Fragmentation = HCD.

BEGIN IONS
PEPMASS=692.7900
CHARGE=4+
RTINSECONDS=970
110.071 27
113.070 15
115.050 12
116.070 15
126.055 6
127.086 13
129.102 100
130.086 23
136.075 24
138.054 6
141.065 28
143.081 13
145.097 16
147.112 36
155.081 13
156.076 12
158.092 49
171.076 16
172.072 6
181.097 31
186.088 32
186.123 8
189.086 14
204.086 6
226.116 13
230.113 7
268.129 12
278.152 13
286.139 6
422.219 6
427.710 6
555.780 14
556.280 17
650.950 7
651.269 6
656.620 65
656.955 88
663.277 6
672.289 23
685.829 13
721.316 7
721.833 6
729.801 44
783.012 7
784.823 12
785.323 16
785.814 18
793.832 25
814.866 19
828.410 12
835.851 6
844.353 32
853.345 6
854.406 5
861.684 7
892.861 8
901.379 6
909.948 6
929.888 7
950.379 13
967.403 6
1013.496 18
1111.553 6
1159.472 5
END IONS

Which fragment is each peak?
129.102 -> y1-H2O; 158.092 -> a2; 729.801 -> y11++; 147.112 -> y1; 844.353 -> y13++; 186.088 -> b2; 110.071 -> imm(H); 793.832 -> y12++; 136.075 -> imm(Y); 130.086 -> y1-NH3; 672.289 -> y10++; 785.323 -> y12-NH3++; 143.081 -> internal-AA; 278.152 -> y2; 950.379 -> b13-NH3; 268.129 -> y4++; 115.050 -> internal-GG; 784.823 -> y12-H2O++; 892.861 -> y14-NH3++; 929.888 -> y15++; 861.684 -> y25+++; 230.113 -> internal-TQ; 967.403 -> b13; 427.710 -> y6++; 853.345 -> b11; 663.277 -> y10-H2O++; 835.851 -> y13-NH3++; 172.072 -> internal-GN; 901.379 -> y14++; 1159.472 -> y22++; 854.406 -> y6

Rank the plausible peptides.
NAAGHGSSGGGGGNTQDEC(+57.02)AEYREQMK (confident, 99%)

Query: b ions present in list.
b2, b11 and b13.